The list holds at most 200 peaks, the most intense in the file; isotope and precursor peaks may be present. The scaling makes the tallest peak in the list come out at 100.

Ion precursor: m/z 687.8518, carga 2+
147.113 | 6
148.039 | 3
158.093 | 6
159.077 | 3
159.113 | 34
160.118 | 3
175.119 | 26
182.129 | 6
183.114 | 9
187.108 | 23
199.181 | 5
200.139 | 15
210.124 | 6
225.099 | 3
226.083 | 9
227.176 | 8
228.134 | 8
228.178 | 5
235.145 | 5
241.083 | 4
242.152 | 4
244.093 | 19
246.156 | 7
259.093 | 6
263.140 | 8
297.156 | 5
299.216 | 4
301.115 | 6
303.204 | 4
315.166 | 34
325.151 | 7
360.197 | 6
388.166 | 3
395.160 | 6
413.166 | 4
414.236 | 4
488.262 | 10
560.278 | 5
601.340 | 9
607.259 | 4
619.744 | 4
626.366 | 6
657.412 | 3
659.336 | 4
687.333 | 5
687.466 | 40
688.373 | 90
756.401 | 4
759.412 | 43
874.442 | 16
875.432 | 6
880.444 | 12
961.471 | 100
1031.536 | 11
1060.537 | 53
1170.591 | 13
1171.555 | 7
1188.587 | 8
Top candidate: SVQVSDASLQNAR (prob. 0.99)
PTMs: none | Theoretical neutral mass: 1373.6899 Da | Error: -0.6 ppm | Intensity explained: 57% | Cleavages seen: 10 of 12 | Protein's organism: Homo sapiens | Order taken from the database: S1-V2, A7-S8
Assigned peaks: 158.093 [y1-17]; 159.077 [int AS]; 159.113 [a2]; 160.118 [a2 isotope]; 175.119 [y1]; 187.108 [b2]; 200.139 [int VQ-28]; 228.134 [int VQ]; 242.152 [int LQ]; 246.156 [y2]; 297.156 [b3-18]; 315.166 [b3]; 360.197 [y3]; 414.236 [b4]; 488.262 [y4]; 601.340 [y5]; 759.412 [y7]; 874.442 [y8]; 961.471 [y9]; 1060.537 [y10]; 1170.591 [y11-18]; 1171.555 [y11-17]; 1188.587 [y11]

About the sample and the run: Biological source: Homo sapiens. Experimental condition: material: cells; extract: streptavidin pull-down of biotinylated proteins. Proteins were subjected to digestion with trypsin. Acquisition instrument: Q Exactive HF. Fragment peaks have been charge-reduced to 1+ wherever their charge could be determined.